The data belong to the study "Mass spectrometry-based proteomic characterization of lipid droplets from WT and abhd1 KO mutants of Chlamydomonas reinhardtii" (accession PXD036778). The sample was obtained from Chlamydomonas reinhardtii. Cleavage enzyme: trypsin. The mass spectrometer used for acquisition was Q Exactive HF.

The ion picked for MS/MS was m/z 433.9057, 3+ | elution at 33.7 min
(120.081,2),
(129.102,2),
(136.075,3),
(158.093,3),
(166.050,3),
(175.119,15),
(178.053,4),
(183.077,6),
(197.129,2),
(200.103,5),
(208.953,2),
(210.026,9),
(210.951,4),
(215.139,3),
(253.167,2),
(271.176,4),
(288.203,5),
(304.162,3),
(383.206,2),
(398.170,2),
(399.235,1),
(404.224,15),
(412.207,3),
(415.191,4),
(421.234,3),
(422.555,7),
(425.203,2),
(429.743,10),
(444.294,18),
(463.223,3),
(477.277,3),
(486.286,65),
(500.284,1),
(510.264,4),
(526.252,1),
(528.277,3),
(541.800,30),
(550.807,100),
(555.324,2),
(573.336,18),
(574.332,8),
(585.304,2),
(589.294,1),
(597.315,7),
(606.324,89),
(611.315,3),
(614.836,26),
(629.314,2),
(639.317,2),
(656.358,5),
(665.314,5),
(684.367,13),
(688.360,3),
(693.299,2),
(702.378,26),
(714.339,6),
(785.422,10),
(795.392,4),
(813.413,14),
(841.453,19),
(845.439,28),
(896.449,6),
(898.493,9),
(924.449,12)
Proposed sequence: AQEIREEGVLR [very strong]
PTMs: none
Molecular formula: C54H94N18O19
Error: +0.8 ppm
Share of listed intensity explained: 69%
Bond coverage: 9 of 10
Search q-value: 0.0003
Species: Chlamydomonas reinhardtii
Residues whose order the peaks leave open: G8-V9
Assignments: y9^2 550.807, y10-17^2 606.324, y8^2 486.286, y9-18^2 541.800, y10^2 614.836, y6 702.378, y7-17 841.453, y4 444.294, y5 573.336, y1 175.119, y6-18 684.367, y7^2 429.743, b2-17 183.077, b2 200.103, y2 288.203, int REE 415.191, y2-17 271.176, y7-17^2 421.234, y8-18^2 477.277, y1-17 158.093, int EIRE 528.277, b4-17 425.203, y5-18 555.324, int EIR 399.235